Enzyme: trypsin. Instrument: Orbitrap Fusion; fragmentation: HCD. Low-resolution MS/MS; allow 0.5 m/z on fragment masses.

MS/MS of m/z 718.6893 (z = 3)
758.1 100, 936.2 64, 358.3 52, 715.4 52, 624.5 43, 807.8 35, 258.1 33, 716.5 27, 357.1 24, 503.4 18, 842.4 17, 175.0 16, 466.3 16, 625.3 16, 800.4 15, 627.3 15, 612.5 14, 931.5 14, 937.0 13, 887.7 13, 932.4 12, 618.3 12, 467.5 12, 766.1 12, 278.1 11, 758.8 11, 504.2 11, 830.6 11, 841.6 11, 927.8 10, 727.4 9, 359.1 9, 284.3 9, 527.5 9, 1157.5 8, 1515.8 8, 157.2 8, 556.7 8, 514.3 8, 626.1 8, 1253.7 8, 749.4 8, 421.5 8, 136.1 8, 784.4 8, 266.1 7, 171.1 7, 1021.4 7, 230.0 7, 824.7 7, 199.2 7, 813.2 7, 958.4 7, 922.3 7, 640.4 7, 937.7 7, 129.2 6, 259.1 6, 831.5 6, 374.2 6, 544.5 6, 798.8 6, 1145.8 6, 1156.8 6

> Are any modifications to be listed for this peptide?
Yes, report carbamidomethylation on C5.

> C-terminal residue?
Arginine (R)

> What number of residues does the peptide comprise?
It has 21 residues.

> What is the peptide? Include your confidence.
LGIPC[Carbamidomethyl]VPGSEGGVTDPDEAKR (near certain, 99%)

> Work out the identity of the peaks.
y15 2+ (758.1) | y18 2+ (936.2) | y6 2+ (358.3) | y6 (715.4) | y18 3+ (624.5) | y16 2+ (807.8) | y6 iso1 (716.5) | y4 (503.4) | y1 (175.0) | y8 2+ (466.3) | b13 2+ (612.5) | y8 (931.5) | y17 2+ (887.7) | y5 (618.3) | y7 (830.6) | b3 (284.3) | y1-H2O (157.2) | b2 (171.1) | b6 (640.4) | y7 iso1 (831.5) | y3 (374.2) | y10 2+ (544.5)